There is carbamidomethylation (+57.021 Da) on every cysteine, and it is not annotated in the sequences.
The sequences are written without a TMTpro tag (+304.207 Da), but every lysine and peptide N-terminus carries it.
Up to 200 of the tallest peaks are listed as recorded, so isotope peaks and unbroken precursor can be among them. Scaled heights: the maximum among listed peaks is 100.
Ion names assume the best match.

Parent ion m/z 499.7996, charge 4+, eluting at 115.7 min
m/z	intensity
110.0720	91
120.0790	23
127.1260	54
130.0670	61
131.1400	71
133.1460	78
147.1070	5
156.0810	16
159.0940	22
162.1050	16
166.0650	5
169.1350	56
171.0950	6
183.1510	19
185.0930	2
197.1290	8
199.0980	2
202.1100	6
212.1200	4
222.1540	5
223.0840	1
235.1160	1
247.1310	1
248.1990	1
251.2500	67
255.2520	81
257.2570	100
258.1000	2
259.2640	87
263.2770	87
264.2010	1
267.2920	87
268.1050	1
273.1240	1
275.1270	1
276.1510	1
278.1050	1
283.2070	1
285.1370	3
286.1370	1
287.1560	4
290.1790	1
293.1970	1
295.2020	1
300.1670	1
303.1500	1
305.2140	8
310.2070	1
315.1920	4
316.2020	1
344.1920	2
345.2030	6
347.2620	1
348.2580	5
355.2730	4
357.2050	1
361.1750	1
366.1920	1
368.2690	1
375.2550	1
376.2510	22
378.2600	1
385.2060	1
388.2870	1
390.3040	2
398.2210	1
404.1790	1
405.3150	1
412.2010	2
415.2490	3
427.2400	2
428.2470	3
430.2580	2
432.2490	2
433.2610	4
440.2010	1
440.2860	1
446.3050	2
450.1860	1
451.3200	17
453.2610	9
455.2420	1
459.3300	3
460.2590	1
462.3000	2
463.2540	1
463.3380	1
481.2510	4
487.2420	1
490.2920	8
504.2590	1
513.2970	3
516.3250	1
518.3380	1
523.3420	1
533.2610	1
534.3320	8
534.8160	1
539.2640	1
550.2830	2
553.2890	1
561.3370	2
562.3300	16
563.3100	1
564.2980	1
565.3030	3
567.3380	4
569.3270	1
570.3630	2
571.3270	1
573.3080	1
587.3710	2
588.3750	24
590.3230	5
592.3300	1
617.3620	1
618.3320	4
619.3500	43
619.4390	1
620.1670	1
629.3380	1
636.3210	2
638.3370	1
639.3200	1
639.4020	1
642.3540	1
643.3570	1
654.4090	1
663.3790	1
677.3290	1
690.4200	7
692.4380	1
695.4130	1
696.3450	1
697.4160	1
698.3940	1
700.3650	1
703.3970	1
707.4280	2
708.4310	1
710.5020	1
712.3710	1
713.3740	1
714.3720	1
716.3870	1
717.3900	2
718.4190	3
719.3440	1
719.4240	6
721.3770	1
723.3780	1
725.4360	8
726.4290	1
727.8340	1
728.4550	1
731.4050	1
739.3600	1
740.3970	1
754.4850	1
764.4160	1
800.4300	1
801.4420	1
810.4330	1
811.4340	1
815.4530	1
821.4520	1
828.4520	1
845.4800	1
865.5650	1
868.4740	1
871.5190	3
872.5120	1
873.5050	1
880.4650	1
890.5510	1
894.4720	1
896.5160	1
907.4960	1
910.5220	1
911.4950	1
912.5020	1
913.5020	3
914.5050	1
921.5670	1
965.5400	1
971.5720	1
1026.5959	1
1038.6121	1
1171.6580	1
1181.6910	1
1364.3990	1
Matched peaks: 110.0720 is immonium H; 120.0790 is immonium F; 127.1260 is tag reporter; 131.1400 is tag reporter; 133.1460 is tag reporter; 159.0940 is immonium W; 305.2140 is cleaved tag; 348.2580 is a1; 376.2510 is b1; 428.2470 is y4-NH3²⁺; 451.3200 is y1; 481.2510 is internal PVFH; 534.3320 is a2; 534.8160 is y6²⁺; 562.3300 is b2; 570.3630 is y2-H2O; 588.3750 is y2; 619.3500 is b3; 690.4200 is a4; 707.4280 is y3-H2O; 708.4310 is y3-H2O iso1; 718.4190 is b4; 725.4360 is y3; 971.5720 is y5
Possible peptides:
* AWGVPIPVFHHK, probability 99%
Mass error: -0.5 ppm
Explained intensity: 36%
Backbone bonds with an ion: 9 of 11
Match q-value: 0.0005
Neutral mass: 1995.169 Da

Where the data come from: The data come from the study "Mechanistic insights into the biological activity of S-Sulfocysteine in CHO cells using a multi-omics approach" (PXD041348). The sample was taken from Cricetulus griseus. The sample: run type: fraction series; strain: CHO-K1 GS; material: cells; extract: tryptic peptides, high pH reversed-phase fraction; fraction: fraction 4. The peptides come from proteins digested with trypsin. Instrument = timsTOF Pro.